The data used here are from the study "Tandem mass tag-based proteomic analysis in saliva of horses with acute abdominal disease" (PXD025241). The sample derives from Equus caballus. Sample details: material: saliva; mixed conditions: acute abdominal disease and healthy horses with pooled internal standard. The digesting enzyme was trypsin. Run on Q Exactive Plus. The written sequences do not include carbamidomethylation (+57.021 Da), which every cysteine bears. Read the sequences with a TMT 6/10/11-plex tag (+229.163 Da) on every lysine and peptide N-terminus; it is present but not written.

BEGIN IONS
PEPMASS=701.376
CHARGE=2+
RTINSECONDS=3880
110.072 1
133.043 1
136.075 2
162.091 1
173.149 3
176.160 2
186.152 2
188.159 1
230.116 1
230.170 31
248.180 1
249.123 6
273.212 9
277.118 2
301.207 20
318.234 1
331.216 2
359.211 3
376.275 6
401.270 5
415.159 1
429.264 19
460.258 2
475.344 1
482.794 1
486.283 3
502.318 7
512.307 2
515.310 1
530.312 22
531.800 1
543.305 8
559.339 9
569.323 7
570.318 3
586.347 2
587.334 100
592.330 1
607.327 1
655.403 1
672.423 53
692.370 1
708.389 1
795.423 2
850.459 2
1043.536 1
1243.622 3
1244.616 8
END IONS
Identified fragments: 230.17 [cleaved tag], 376.28 [y1], 359.21 [b1], 331.22 [a1], 460.26 [b2], 795.42 [y5], 1043.54 [y7], 133.04 [immonium C(cam)], 692.37 [p-H2O++], 607.33 [b3], 708.39 [y4]
Suggested sequence: ETFSCTAK
Assignment confidence: strong, 90%
Lower-ranked matches: none
Modified residues: only the fixed ones; Elemental formula: C55[13C]8H102N12[15N]2O19S; Share of listed intensity explained: 14%; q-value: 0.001; Precursor neutral mass: 1400.737 Da; Residues whose order the peaks leave open: C5-A7